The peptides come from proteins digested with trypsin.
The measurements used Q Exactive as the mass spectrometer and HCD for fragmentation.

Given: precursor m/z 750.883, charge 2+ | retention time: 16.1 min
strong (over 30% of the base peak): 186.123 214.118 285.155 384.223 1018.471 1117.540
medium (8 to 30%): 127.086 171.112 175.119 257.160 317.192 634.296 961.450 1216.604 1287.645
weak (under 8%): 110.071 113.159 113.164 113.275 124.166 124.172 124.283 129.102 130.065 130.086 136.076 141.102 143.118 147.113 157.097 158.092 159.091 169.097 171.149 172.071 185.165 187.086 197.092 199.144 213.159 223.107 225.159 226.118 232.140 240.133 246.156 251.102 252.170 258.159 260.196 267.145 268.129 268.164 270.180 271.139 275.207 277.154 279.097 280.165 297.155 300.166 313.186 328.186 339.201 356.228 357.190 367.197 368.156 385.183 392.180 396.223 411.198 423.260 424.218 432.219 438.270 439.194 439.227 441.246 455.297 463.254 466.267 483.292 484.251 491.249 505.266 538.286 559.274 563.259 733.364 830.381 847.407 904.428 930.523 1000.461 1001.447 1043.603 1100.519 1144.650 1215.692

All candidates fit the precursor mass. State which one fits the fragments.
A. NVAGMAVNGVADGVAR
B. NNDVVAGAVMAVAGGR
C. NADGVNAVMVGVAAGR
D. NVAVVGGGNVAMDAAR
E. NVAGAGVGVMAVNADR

The peptide is NVAVVGGGNVAMDAAR (D). The number of matched b and y ions is 6 for A, 2 for B, 3 for C, 19 for D and 5 for E.

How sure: almost certain
Fragment annotation: 129.102 int. VG-CO, 143.118 int. VA-CO, 157.097 int. VG, 158.092 y1-NH3, 171.112 int. VA, 171.149 int. VV-CO, 172.071 int. GN, 175.119 y1, 186.123 a2, 197.092 b2-NH3, 199.144 int. VV, 214.118 b2, 246.156 y2, 257.160 a3, 267.145 b3-H2O, 268.129 b3-NH3, 270.180 int. VAV, 271.139 int. GNV, 285.155 b3, 300.166 y3-NH3, 313.186 int. VVGG, 317.192 y3, 356.228 a4, 367.197 b4-NH3, 384.223 b4, 432.219 y4, 455.297 a5, 466.267 b5-NH3, 483.292 b5, 559.274 y12++, 563.259 y5, 634.296 y6, 733.364 y7, 830.381 y8-NH3, 847.407 y8, 904.428 y9, 961.450 y10, 1000.461 y11-H2O, 1001.447 y11-NH3, 1018.471 y11, 1100.519 y12-NH3, 1117.540 y12, 1216.604 y13, 1287.645 y14